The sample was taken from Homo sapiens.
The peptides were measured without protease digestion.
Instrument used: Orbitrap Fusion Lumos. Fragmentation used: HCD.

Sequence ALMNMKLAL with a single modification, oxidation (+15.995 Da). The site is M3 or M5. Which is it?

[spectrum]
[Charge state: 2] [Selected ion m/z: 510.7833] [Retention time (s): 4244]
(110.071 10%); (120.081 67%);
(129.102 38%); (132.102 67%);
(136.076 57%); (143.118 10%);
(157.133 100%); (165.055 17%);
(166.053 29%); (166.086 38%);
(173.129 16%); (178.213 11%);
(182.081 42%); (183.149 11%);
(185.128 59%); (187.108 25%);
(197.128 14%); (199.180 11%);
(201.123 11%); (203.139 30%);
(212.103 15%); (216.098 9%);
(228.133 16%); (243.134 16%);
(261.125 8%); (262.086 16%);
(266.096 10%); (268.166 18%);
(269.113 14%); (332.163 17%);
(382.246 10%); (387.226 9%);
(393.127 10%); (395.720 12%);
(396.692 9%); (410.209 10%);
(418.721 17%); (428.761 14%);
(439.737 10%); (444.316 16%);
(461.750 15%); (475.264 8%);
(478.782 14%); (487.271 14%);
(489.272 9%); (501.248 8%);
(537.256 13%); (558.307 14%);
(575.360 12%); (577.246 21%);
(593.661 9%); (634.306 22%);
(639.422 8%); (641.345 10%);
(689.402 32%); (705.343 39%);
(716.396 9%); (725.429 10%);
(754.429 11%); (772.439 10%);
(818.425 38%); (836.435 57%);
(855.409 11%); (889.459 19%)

The modified site is M3, giving ALM[Oxidation]NMKLAL. When tested against b3 at 332.163, y5 at 575.360 and y6 at 689.402, the placement at M3 holds and the placement at M5 does not.

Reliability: 0.99
Annotation: 132.102 = y1 +L; 203.139 = y2 +A; 444.316 = y4 +KL; 575.360 = y5 +M; 689.402 = y6 +N; 836.435 = y7 +M[Oxidation]; 418.721 = y7 2+; 475.264 = y8 2+ +L; 185.128 = b2 +AL; 332.163 = b3 +M[Oxidation]; 577.246 = b5 +NM; 705.343 = b6 +K; 818.425 = b7 +L; 889.459 = b8 +A; 772.439 = y7-CH4SO; 410.209 = y7-NH3 2+; 268.166 = b3-CH4SO; 641.345 = b6-CH4SO; 754.429 = b7-CH4SO; 157.133 = a2; 478.782 = precursor-CH4SO 2+; 261.125 = internal LM[Oxidation]; 262.086 = internal M[Oxidation]N; 393.127 = internal M[Oxidation]NM; 487.271 = internal NMKL